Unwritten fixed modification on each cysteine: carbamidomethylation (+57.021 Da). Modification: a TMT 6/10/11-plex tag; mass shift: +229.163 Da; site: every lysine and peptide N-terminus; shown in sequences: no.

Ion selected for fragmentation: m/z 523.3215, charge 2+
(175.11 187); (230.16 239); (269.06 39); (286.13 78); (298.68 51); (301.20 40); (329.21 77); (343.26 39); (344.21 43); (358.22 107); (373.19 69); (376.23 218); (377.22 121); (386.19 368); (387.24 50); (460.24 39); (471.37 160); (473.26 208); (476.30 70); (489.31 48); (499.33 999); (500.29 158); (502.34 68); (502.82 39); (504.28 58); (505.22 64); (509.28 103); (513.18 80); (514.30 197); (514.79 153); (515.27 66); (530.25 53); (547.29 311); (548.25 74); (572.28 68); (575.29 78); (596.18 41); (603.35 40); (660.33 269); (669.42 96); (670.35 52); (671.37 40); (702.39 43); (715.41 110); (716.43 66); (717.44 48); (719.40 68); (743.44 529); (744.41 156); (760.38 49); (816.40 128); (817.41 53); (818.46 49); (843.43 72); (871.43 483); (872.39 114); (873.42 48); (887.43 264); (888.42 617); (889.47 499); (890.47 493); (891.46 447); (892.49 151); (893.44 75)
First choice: FVALGPGR
P(correct): 98%
Not ruled out: none in contention
Formula: C46[13C]4H81N12[15N]O11
Calculated mass: 1044.6283 Da
Backbone bonds with an ion: 6 of 7
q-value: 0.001
Organism: Bos taurus
Stretches of unproven order: P6-G7
Fragment matches:
(175.11 187) = y1; (230.16 239) = ?; (269.06 39) = ?; (286.13 78) = ?; (298.68 51) = ?; (301.20 40) = ?; (329.21 77) = y3; (343.26 39) = ?; (344.21 43) = ?; (358.22 107) = ?; (373.19 69) = ?; (376.23 218) = ?; (377.22 121) = b1; (386.19 368) = y4; (387.24 50) = y4 13C; (460.24 39) = ?; (471.37 160) = ?; (473.26 208) = ?; (476.30 70) = b2; (489.31 48) = ?; (499.33 999) = y5; (500.29 158) = y5 13C; (502.34 68) = ?; (502.82 39) = ?; (504.28 58) = ?; (505.22 64) = ?; (509.28 103) = ?; (513.18 80) = ?; (514.30 197) = p-18^2; (514.79 153) = ?; (515.27 66) = ?; (530.25 53) = ?; (547.29 311) = b3; (548.25 74) = b3 13C; (572.28 68) = ?; (575.29 78) = ?; (596.18 41) = ?; (603.35 40) = ?; (660.33 269) = b4; (669.42 96) = y7; (670.35 52) = y7 13C; (671.37 40) = ?; (702.39 43) = ?; (715.41 110) = ?; (716.43 66) = ?; (717.44 48) = b5; (719.40 68) = ?; (743.44 529) = ?; (744.41 156) = ?; (760.38 49) = ?; (816.40 128) = ?; (817.41 53) = ?; (818.46 49) = ?; (843.43 72) = ?; (871.43 483) = b7; (872.39 114) = b7 13C; (873.42 48) = ?; (887.43 264) = ?; (888.42 617) = ?; (889.47 499) = ?; (890.47 493) = ?; (891.46 447) = ?; (892.49 151) = ?; (893.44 75) = ?

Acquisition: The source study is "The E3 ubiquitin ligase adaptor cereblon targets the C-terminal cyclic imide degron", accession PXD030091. Species listed for the study: Homo sapiens and Bos taurus. Sample details: strain: HEK293T; material: cells. Enzyme: trypsin. Instrument: Orbitrap Fusion Lumos; fragmentation: CID. MS2 resolution: low (0.5 m/z tolerance).